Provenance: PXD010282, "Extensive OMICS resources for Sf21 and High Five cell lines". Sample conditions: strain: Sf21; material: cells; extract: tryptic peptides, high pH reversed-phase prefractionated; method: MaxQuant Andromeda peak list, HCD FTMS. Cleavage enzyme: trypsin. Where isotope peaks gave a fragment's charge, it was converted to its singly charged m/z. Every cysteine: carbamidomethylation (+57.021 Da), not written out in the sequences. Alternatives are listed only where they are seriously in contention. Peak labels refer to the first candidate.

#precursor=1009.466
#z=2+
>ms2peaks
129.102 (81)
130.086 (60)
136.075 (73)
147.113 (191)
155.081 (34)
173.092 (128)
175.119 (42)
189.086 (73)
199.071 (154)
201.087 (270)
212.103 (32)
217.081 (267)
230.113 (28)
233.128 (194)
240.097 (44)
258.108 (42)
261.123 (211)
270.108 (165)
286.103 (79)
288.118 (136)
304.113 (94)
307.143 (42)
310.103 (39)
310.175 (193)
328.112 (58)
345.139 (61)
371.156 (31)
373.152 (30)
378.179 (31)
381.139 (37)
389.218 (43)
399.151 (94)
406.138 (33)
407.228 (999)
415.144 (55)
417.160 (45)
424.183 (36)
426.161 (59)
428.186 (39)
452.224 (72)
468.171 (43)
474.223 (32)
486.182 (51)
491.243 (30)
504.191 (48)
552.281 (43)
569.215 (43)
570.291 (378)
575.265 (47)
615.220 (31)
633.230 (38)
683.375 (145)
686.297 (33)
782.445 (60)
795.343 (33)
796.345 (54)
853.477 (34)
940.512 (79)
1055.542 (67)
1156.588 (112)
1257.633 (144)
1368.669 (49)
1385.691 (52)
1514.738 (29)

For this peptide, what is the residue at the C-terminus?
Lysine, K.

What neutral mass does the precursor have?
2016.917 Da [(m/z − 1.00728) × 2].

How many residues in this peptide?
Residue count: 18.

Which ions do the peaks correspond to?
147.113  y1
310.175  y2
407.228  y3
570.291  y4
683.375  y5
782.445  y6
853.477  y7
940.512  y8
1055.542  y9
1156.588  y10
1257.633  y11
1385.691  y12
1514.738  y13
201.087  b2
288.118  b3
417.160  b4
504.191  b5
633.230  b6
129.102  y1-H2O
130.086  y1-NH3
389.218  y3-H2O
552.281  y4-H2O
1368.669  y12-NH3
270.108  b3-H2O
399.151  b4-H2O
486.182  b5-H2O
615.220  b6-H2O
173.092  a2
189.086  ES-CO internal
199.071  ES-H2O internal
212.103  QT-H2O internal
217.081  ES internal
230.113  QT internal
233.128  YP-CO internal
240.097  EQ-H2O internal
258.108  EQ internal
261.123  YP internal
286.103  SES-H2O internal
304.113  SES internal
345.139  SEQ internal
424.183  YPY internal
136.075  imm(Y)

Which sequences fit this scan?
AESESEQTTDSAVLYPYK - high

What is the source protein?
SFRICE_010779 (LOC118282368, A0A2H1VG94, Spodoptera frugiperda), residues 171 to 188.